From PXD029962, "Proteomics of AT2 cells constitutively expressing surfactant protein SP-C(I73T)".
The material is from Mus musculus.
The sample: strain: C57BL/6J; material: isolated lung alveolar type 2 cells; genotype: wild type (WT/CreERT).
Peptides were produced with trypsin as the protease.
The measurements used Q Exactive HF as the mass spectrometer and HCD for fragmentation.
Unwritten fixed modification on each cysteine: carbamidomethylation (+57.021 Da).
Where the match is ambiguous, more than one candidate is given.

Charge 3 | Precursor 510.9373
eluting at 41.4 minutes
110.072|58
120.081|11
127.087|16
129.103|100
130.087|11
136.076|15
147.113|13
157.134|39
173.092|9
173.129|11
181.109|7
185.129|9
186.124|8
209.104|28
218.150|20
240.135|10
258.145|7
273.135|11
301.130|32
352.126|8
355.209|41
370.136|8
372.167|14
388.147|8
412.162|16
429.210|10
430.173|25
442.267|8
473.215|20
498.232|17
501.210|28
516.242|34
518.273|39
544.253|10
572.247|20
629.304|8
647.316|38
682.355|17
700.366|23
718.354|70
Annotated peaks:
- 147.113: y1 +K
- 218.150: y2 +A
- 355.209: y3 +H
- 518.273: y4 +Y
- 647.316: y5 +E
- 718.354: y6 +A
- 185.129: b2 +AL
- 442.267: b4 +KE
- 700.366: b8
- 129.103: y1-H2O
- 130.087: y1-NH3
- 629.304: y5-H2O
- 682.355: b8-H2O
- 157.134: a2
- 181.109: internal-HA-CO
- 209.104: internal-HA
- 240.135: internal-KE-H2O
- 258.145: internal-KE
- 273.135: internal-YH-CO
- 301.130: internal-YH
- 372.167: internal-YHA
- 412.162: internal-EYH-H2O
- 430.173: internal-EYH
- 501.210: internal-AEYH
- 110.072: Imm-H
- 136.076: Imm-Y
Peptide: ALKEGGGSLAEYHAK
Probability correct: 0.99
Chemical formula: C67H107N19O22
Theoretical neutral mass: 1529.7838 Da
Explained intensity: 78%
Backbone bonds with an ion: 9 of 14
Protein's organism: Bos taurus
Precursor neutral mass: 1529.790 Da
Order taken from the database: A1-L2, K3-E4, G5-S8